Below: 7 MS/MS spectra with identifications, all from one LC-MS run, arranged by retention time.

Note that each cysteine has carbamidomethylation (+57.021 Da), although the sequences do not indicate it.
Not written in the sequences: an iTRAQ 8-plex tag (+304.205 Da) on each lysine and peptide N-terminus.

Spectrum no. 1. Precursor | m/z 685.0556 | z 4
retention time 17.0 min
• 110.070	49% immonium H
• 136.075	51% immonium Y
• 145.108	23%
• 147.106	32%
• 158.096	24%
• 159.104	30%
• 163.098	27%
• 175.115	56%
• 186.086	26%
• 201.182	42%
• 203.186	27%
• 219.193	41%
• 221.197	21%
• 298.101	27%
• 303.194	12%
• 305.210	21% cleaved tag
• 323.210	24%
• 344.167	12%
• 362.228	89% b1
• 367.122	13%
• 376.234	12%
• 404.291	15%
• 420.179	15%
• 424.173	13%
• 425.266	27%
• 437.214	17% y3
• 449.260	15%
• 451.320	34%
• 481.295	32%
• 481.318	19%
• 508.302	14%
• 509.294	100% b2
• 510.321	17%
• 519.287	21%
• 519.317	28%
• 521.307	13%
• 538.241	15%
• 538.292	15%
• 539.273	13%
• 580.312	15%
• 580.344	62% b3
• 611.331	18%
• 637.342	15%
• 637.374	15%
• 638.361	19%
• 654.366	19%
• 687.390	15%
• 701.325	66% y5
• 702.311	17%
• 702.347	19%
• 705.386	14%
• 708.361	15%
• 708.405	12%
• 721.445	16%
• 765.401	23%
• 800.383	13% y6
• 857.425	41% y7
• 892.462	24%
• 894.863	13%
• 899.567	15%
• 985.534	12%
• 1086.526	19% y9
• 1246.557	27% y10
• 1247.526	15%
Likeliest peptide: GFAGQGQEDCHCTQGVYTFDR, good
Molecular formula: C108[13C]7H169N34[15N]O39S2 | Error: -1.1 ppm | Residues the ladder does not order: G4-H11, T13-Q14, Y17-T18, F19-R21

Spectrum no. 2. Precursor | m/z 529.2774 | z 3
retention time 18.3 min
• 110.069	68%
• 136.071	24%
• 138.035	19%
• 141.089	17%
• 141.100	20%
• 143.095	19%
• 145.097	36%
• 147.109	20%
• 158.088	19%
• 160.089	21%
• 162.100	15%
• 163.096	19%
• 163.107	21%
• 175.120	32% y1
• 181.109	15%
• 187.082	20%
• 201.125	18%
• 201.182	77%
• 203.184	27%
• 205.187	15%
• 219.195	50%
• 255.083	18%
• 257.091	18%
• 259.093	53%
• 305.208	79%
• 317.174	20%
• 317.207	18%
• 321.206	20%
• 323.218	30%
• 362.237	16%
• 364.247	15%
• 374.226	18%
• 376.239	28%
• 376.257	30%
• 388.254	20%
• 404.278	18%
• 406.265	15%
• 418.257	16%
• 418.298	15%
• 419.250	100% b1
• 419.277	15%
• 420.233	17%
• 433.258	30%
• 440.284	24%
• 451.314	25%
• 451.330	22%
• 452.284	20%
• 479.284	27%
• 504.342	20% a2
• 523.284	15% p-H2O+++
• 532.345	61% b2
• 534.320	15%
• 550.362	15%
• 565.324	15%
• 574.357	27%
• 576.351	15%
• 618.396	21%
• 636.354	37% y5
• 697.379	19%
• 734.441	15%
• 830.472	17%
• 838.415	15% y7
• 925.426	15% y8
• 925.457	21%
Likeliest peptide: NIESSDLNFSR, firm
Molecular formula: C60[13C]7H108N19[15N]O24 | Error: +3.3 ppm | Residues the ladder does not order: S5-D6, L7-S10

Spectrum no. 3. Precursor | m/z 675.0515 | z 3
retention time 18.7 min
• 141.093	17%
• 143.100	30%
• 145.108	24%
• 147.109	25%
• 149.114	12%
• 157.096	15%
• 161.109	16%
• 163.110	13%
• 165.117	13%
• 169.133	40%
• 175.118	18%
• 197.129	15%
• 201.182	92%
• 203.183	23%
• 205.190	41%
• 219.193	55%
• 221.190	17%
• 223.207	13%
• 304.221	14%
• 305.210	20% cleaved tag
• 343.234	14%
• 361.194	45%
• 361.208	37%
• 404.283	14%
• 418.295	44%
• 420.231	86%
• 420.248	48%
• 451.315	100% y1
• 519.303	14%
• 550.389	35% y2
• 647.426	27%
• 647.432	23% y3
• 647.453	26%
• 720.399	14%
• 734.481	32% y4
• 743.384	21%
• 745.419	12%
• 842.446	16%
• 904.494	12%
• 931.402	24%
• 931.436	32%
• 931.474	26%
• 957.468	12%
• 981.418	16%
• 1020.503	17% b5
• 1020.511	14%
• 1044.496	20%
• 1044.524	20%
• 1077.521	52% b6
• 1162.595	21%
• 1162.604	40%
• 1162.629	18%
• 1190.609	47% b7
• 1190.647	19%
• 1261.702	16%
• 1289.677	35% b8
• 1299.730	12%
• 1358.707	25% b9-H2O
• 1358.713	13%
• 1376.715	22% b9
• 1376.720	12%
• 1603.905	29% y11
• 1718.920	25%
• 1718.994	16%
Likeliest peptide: DWREEGIVSPVK, firm
Molecular formula: C77[13C]14H147N23[15N]2O26 | Error: -1.6 ppm | Residues the ladder does not order: W2-E5

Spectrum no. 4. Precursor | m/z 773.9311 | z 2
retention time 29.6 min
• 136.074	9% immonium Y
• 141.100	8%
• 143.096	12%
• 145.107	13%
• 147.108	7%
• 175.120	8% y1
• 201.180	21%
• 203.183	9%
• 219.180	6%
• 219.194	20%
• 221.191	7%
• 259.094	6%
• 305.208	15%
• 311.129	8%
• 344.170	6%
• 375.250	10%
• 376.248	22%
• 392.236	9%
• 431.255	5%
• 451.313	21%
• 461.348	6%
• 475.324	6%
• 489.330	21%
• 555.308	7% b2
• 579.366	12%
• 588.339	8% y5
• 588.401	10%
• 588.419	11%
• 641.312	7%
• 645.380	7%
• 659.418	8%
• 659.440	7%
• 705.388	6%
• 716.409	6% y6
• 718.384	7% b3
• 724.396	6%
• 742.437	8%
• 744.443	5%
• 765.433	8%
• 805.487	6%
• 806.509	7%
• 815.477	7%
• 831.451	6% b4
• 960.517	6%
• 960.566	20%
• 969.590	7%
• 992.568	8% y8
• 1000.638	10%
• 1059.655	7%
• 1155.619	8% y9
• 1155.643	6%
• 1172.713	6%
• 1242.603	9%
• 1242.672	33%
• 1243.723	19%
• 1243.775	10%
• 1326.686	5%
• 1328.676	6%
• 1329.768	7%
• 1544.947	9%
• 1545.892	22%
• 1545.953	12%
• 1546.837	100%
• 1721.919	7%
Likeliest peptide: SYYLQSLNVR, good
Molecular formula: C63[13C]7H111N18[15N]O20 | Error: +1.2 ppm | Residues the ladder does not order: S6-V9

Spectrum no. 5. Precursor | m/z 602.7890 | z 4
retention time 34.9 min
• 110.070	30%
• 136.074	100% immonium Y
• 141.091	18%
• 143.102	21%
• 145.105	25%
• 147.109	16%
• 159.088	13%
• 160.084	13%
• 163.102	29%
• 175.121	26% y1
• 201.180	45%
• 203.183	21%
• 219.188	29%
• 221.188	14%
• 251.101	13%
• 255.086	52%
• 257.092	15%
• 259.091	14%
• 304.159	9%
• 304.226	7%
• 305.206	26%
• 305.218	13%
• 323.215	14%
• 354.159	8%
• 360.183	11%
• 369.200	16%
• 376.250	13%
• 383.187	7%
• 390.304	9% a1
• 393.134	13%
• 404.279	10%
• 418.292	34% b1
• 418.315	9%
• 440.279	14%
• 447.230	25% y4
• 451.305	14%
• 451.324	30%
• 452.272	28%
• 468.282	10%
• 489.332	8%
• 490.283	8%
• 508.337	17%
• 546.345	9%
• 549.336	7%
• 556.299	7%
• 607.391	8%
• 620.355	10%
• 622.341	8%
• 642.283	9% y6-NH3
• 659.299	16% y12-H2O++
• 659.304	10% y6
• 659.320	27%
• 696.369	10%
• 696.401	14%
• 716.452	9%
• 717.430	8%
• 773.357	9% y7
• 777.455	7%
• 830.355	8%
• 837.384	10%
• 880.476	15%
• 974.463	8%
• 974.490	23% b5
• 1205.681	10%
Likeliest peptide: IYDYDVYNDLGNPDSNAR, good
Molecular formula: C98[13C]7H154N27[15N]O37 | Error: +1.4 ppm | Residues the ladder does not order: Y2-D5, V6-G11, P13-D14, S15-A17

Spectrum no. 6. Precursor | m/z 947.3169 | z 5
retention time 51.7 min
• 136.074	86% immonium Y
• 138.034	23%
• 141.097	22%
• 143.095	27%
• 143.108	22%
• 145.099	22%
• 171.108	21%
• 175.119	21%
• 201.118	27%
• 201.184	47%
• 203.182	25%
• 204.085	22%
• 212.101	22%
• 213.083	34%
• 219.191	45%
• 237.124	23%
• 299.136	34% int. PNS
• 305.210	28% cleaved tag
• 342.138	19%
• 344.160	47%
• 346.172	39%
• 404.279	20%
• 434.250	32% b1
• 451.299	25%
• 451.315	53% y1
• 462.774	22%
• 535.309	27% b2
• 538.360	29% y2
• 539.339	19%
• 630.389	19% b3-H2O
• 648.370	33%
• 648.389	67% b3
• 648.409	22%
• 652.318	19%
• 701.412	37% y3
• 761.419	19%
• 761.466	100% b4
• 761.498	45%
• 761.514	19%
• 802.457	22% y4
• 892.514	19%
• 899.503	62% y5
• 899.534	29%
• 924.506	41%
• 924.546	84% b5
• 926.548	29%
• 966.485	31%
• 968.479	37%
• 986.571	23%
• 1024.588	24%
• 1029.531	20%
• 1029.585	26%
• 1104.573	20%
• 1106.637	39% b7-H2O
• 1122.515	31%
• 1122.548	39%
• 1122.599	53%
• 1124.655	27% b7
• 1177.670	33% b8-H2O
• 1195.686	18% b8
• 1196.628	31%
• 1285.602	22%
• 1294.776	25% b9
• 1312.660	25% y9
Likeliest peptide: ETLIYVTAVYTGTGVQKPDYLATVDIDPNSPTYSK, good
Molecular formula: C194[13C]21H339N48[15N]3O67 | Error: +3.8 ppm | Residues the ladder does not order: V6-T7, Y10-I26, D27-S30

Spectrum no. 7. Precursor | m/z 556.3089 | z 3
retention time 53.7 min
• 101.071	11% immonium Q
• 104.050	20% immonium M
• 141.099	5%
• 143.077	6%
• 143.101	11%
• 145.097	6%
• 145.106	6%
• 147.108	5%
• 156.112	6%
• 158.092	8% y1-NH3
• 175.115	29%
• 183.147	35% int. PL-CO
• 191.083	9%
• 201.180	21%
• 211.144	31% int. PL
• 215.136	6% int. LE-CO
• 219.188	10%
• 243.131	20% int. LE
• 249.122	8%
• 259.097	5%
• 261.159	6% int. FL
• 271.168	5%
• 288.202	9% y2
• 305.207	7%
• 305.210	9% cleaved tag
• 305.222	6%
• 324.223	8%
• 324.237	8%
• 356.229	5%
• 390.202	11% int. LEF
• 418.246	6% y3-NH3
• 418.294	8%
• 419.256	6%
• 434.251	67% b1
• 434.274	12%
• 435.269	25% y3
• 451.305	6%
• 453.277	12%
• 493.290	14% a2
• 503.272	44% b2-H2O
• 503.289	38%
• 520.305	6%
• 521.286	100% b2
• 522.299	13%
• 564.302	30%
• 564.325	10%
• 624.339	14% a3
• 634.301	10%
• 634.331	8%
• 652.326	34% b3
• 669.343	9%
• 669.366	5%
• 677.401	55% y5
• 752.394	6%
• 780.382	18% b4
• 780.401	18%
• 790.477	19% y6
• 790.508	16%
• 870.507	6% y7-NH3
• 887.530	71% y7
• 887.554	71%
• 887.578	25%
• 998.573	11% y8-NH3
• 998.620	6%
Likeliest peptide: ESMQPLLEFLR, firm
Molecular formula: C68[13C]7H123N18[15N]O21S | Error: -1.1 ppm | Residues the ladder does not order: L7-E8, L10-R11

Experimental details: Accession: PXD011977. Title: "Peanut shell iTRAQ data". Sampled organism(s): Arachis hypogaea. Conditions of this sample: run type: fraction series; material: shell; extract: high-pH reversed-phase peptide fraction; itraq channels: mixed treatment conditions. Digestion: trypsin. Acquisition instrument: TripleTOF 5600.